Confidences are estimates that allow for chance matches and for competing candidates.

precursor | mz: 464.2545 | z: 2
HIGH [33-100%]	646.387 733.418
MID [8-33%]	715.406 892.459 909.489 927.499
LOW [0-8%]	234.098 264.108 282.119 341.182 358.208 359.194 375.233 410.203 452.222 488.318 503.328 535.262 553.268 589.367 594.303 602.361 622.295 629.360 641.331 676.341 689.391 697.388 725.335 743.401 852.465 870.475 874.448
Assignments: b3-H2O at 264.108, b3 at 282.119, y3-NH3 at 358.208, internal-SGTL at 359.194, y3 at 375.233, y4 at 488.318, b6-H2O at 535.262, b6 at 553.268, y5 at 589.367, b7-H2O at 622.295, y6-NH3 at 629.360, y6 at 646.387, y7-H2O at 715.406, y7 at 733.418, y8-H2O at 852.465, y8 at 870.475, precursor at 927.499
Best candidate: GHSGTLSLR
P(correct): 99%
Modified residues: none | Chemical formula: C38H66N14O13 | Monoisotopic mass: 926.4934 Da | Matched intensity: 79% | Backbone bonds with an ion: 6 of 8 | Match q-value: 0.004 | From protein: Protein cordon-bleu (Cobl, Q5NBX1) | Position in protein: 1235-1243 | Taxon: Mus musculus | Measured neutral mass: 926.494 Da | Order not fixed by the main ion series: S7-R9

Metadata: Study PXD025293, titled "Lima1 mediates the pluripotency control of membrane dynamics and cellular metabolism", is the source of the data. Derived from Mus musculus. The enzyme used for digestion was trypsin. Acquired on timsTOF Pro. Where isotope peaks gave a fragment's charge, it was converted to its singly charged m/z.